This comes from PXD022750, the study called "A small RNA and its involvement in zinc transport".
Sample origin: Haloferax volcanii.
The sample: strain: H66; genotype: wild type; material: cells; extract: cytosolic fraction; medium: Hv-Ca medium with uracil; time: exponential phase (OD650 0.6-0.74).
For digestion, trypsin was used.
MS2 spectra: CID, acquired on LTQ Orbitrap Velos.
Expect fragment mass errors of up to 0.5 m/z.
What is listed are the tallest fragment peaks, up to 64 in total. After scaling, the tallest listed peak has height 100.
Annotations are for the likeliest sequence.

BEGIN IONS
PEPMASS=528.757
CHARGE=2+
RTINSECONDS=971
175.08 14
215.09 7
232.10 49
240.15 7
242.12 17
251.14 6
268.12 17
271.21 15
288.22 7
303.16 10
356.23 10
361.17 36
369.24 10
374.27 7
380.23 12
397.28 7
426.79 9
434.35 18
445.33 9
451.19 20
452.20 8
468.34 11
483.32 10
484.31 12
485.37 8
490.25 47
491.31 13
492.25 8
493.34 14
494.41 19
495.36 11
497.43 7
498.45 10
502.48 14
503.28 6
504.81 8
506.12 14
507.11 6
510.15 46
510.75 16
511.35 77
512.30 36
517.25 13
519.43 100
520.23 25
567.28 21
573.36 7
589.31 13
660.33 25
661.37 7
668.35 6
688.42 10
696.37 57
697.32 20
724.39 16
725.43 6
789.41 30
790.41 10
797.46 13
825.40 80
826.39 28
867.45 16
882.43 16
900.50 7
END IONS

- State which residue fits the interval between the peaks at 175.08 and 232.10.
  The gap equals 57.02 and corresponds to glycine (G), which has a residue mass of 57.02.

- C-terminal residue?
  The residue is arginine (R).

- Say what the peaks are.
  175.08 y_1
232.10 y_2
361.17 y_3
490.25 y_4
589.31 y_5
660.33 y_6
789.41 y_7
268.12 b_2
397.28 b_3
468.34 b_4
567.28 b_5
696.37 b_6
825.40 b_7
882.43 b_8
215.09 y_2-NH3
251.14 b_2-NH3
380.23 b_3-NH3
451.19 b_4-NH3
240.15 a_2
369.24 a_3
668.35 a_6
519.43 prec-H2O(2+)
452.20 b_4-NH3 iso1
491.31 y_4 iso1
661.37 y_6 iso1
697.32 b_6 iso1
790.41 y_7 iso1
826.39 b_7 iso1

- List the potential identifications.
  1. (-17.03)-QREAVEEGR, 0.99